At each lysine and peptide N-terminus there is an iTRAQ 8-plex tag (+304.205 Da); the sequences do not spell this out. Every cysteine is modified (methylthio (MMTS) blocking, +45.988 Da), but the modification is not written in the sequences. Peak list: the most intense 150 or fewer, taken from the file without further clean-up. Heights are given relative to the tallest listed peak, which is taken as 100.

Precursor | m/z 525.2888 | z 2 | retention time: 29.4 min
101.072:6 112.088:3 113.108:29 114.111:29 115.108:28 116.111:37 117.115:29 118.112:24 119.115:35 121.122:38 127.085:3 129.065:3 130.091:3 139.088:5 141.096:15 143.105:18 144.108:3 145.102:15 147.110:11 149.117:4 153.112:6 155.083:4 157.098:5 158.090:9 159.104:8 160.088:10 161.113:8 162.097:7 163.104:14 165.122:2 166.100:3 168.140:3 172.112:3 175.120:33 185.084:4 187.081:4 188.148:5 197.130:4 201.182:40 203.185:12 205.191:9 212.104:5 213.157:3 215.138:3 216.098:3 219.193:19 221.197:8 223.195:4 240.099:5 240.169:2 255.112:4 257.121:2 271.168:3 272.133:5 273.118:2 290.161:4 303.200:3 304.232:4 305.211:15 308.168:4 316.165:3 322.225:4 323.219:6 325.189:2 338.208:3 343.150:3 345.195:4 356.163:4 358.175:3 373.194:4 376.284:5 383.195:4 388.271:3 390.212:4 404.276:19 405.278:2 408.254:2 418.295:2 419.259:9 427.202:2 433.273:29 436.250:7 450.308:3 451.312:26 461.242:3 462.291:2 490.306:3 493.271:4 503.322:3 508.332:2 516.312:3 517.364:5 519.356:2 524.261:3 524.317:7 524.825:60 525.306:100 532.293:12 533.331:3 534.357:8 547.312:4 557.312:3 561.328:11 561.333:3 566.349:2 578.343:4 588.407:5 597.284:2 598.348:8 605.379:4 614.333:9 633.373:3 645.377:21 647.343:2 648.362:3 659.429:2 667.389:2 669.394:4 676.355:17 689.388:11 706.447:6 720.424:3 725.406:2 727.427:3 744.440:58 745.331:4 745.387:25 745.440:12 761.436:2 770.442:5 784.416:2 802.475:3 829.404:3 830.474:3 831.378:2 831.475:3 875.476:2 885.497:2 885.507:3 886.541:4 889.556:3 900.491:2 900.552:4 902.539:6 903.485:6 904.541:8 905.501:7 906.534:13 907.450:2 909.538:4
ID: MGPGIDR, 0.75
Precursor neutral mass: 1048.563 Da
Peaks accounted for: 112.088 imm R-NH3 | 113.108 tag reporter | 114.111 tag reporter | 115.108 tag reporter | 116.111 tag reporter | 117.115 tag reporter | 118.112 tag reporter | 119.115 tag reporter | 121.122 tag reporter | 158.090 y1-NH3 | 175.120 y1 | 272.133 y2-H2O | 273.118 y2-NH3 | 408.254 a1 | 436.250 b1 | 493.271 b2 | 557.312 y5 | 614.333 y6 | 647.343 b4 | 875.476 b6

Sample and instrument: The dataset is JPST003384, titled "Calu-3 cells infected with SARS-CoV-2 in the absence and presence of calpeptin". Organism(s): Homo sapiens. The sample: strain: Calu-3; material: cells. Proteins were digested with trypsin. Tandem mass spectra were obtained on TripleTOF 5600.